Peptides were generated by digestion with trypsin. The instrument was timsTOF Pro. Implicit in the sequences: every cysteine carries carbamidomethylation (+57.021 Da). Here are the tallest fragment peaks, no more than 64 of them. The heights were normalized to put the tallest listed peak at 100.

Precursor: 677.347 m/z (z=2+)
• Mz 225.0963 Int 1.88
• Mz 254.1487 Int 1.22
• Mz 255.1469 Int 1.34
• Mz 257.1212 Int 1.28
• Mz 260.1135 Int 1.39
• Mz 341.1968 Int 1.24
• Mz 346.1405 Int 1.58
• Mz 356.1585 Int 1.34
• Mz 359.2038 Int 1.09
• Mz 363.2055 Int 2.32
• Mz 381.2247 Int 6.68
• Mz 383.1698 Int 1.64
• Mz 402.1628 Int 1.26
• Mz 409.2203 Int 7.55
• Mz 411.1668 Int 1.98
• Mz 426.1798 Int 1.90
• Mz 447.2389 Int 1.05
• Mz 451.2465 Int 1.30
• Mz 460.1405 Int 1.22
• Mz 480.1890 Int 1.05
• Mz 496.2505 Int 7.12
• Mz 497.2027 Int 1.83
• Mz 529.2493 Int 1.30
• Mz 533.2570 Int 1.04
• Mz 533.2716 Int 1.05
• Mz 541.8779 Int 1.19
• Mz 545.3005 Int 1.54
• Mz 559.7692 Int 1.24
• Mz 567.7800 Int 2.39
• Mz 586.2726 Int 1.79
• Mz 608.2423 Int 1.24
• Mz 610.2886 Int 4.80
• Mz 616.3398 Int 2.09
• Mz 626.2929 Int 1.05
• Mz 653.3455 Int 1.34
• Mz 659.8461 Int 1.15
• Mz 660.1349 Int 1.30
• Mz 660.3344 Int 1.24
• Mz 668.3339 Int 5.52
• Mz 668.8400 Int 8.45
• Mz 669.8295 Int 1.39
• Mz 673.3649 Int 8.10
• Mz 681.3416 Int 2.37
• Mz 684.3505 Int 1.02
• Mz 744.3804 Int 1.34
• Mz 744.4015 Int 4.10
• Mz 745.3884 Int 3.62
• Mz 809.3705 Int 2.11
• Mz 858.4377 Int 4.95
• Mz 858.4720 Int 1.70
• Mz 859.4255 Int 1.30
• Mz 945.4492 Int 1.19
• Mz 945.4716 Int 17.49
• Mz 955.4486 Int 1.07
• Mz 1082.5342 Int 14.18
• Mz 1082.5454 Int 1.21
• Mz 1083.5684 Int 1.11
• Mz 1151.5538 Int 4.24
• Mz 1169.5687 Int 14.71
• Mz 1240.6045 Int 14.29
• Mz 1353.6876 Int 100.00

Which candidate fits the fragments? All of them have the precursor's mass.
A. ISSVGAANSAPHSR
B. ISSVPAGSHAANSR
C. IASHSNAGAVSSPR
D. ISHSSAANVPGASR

(C)

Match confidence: secure, 99%
Annotated peaks: 1353.6876 is precursor, 945.4716 is y10, 1169.5687 is y12, 1240.6045 is y13, 1082.5342 is b12, 668.8400 is precursor-NH3 2+, 673.3649 is y7, 409.2203 is b4, 496.2505 is b5, 381.2247 is a4, 668.3339 is precursor-H2O 2+, 858.4377 is y9, 610.2886 is b6, 1151.5538 is y12-H2O, 744.4015 is y8, 681.3416 is b7, 616.3398 is y6, 225.0963 is internal SH, 383.1698 is internal ASHS, 545.3005 is y5, 255.1469 is y2-NH3, 341.1968 is y3-H2O, 254.1487 is b3-H2O, 359.2038 is y3, 533.2570 is b12-NH3 2+